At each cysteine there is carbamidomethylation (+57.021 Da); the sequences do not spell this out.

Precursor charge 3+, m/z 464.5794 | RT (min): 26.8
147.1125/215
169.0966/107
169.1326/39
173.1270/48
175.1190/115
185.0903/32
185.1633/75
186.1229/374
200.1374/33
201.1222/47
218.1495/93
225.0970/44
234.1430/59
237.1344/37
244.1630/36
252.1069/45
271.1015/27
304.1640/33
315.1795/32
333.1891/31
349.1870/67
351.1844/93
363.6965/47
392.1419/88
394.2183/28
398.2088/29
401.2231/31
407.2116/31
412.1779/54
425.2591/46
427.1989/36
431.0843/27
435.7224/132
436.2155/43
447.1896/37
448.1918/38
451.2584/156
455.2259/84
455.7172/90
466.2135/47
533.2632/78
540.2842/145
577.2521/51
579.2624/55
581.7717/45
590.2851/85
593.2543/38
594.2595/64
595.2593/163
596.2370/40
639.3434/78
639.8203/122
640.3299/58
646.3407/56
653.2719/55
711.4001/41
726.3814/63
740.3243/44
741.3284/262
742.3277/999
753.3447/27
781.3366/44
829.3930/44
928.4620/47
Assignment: IVNHVEESLHSK
Reliability: 0.90
Modified residues: none | Elemental formula: C60H98N18O20 | Calculated mass: 1390.7205 Da | Share of listed intensity explained: 14% | Cleavages seen: 7 of 11 | Protein match: Integrator complex assembly factor BRAT1 (Brat1, A0A8C2MC77) | Protein positions: 222-233 | Stretches of unproven order: E6-H10
Identified fragments: y(1) 147.11 | y(2) 234.14 | y(7) 829.39 | y(8) 928.46 | y(9) 2+ 533.26 | y(10) 2+ 590.29 | y(11) 2+ 639.82 | y(10)-NH3 2+ 581.77 | a(2) 185.16
Apparently also in the isolation window: GKFEDMAK, charge 2, m/z 463.22; its peaks: b(2) 186.12 | y(2) 218.15 | b(3) 333.19 | y(3) 349.19 | b(5) 577.25 | y(5) 593.25 | y(6) 740.32

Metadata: Sample organism: Cricetulus griseus. Protease for the digest: trypsin. Spectra were acquired by HCD fragmentation; the instrument was Orbitrap Eclipse.